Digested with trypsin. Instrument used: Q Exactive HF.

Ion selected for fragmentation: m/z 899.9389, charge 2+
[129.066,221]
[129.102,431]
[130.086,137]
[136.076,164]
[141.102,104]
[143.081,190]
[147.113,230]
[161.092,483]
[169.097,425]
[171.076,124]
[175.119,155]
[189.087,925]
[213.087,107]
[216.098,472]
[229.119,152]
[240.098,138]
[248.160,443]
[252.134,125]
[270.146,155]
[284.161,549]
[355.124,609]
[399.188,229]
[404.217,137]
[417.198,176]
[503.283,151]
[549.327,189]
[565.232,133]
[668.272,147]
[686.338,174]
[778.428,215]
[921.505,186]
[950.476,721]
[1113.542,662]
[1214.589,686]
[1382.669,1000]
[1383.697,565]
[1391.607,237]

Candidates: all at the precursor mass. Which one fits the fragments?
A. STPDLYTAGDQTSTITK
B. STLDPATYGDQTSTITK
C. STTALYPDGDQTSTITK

Option B. b and y ion matches: 6 for A, 11 for B and 6 for C.

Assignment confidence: 99%
Annotation:
* 129.10 = y1-H2O
* 130.09 = y1-NH3
* 136.08 = Imm-Y
* 141.10 = int PA-CO
* 147.11 = y1
* 161.09 = a2
* 169.10 = int PA
* 171.08 = b2-H2O
* 189.09 = b2
* 213.09 = int DP
* 229.12 = int LD
* 248.16 = y2
* 252.13 = int PAT-H2O
* 270.15 = int PAT
* 284.16 = b3-H2O
* 399.19 = b4-H2O
* 417.20 = b4
* 549.33 = y5
* 686.34 = b7
* 778.43 = y7
* 950.48 = y9
* 1113.54 = y10
* 1214.59 = y11
* 1382.67 = y13